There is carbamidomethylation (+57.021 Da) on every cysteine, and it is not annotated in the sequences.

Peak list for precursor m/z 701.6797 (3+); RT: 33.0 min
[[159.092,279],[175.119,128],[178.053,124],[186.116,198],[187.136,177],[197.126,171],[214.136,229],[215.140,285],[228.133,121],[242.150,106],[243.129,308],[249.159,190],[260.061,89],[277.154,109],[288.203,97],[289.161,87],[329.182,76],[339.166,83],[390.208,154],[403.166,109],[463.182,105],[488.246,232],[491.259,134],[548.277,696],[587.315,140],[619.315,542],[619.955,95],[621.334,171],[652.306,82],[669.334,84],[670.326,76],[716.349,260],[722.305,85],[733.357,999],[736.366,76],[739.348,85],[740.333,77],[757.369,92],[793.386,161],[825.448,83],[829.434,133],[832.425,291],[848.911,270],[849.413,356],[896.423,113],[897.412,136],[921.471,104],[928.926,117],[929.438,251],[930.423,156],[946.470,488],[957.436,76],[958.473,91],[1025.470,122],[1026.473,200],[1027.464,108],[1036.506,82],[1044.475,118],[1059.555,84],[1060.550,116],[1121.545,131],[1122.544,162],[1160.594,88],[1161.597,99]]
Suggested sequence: QLN[+0.9840]QGQSWTINVNAGTTGGR
Posterior probability: 75%
Runners-up: QLNQ[+0.9840]GQSWTINVNAGTTGGR, 10%; QLNQGQ[+0.9840]SWTINVNAGTTGGR, 10%
Positional isomers that this scan does not fully resolve.
Source protein: (wild Malaysian banana) hypothetical protein (GSMUA_179380.1, A0A804JN51)
Neutral mass: 2102.017 Da
Fragment annotation (top candidate):
mz,ion
159.092,Imm-W
175.119,y1
197.126,int TI-H2O
215.140,int TI
228.133,int IN
242.150,b2
289.161,y3
329.182,a3
339.166,b3-H2O
390.208,y4
488.246,int SWTI
491.259,y5
548.277,y6
619.315,y7
652.306,b6-H2O
733.357,y8
832.425,y9
929.438,y10-NH3
946.470,y10
1026.473,b9-H2O
1044.475,b9
1059.555,y11
1160.594,y12
1161.597,y12 13C

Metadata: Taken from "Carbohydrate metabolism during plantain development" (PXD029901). Biological source: Musa AAB Group. Lyophilized fruit pulp; phenol extraction with ammonium acetate precipitation; 20 µg protein trypsin digested, C18 spin column cleanup; Ultimate 3000 UPLC with Q Exactive Orbitrap; label-free quantification in Progenesis with Mascot search. Conditions of this sample: material: fruit pulp; extract: phenol extraction, ammonium acetate precipitation, tryptic digest. Proteolytic enzyme: trypsin. Instrument for these spectra: Q Exactive.